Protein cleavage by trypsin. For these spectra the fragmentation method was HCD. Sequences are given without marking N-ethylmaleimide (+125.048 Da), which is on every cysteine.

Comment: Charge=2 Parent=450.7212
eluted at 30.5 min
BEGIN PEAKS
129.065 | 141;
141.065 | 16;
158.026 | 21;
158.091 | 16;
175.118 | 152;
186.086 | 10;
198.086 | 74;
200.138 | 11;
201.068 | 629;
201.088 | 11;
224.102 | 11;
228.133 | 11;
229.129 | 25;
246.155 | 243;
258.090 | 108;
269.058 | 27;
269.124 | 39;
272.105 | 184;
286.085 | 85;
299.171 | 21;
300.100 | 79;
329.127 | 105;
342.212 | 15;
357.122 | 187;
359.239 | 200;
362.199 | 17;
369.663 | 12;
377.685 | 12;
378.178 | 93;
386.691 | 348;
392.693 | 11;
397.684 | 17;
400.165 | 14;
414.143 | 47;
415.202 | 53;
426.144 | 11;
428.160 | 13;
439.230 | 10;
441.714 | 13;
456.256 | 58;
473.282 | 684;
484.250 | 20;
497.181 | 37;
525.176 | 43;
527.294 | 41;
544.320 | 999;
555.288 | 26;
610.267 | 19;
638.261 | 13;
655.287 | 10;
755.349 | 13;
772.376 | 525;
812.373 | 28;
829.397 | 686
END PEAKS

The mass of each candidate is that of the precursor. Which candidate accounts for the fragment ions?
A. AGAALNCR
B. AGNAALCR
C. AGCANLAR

Choose C, AGCANLAR. b and y ions with a match: 6 for A, 6 for B and 13 for C.

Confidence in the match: high
Ion assignments: 544.320 -> y5, 829.397 -> y7, 473.282 -> y4, 772.376 -> y6, 386.691 -> y6^2+, 246.155 -> y2, 359.239 -> y3, 357.122 -> b3, 272.105 -> int CA-CO, 175.118 -> y1, 129.065 -> b2, 258.090 -> int GC-CO, 329.127 -> a3, 378.178 -> y6-NH3^2+, 286.085 -> int GC, 300.100 -> int CA, 456.256 -> y4-NH3, 415.202 -> y7^2+, 414.143 -> int CAN, 525.176 -> b5-NH3, 527.294 -> y5-NH3, 812.373 -> y7-NH3, 229.129 -> y2-NH3, 299.171 -> int ANL, 158.091 -> y1-NH3, 342.212 -> y3-NH3, 400.165 -> a4, 441.714 -> p-H2O^2+, 638.261 -> b6-NH3, 755.349 -> y6-NH3, 428.160 -> b4, 200.138 -> int NL-CO, 228.133 -> int NL, 655.287 -> b6, 186.086 -> int AN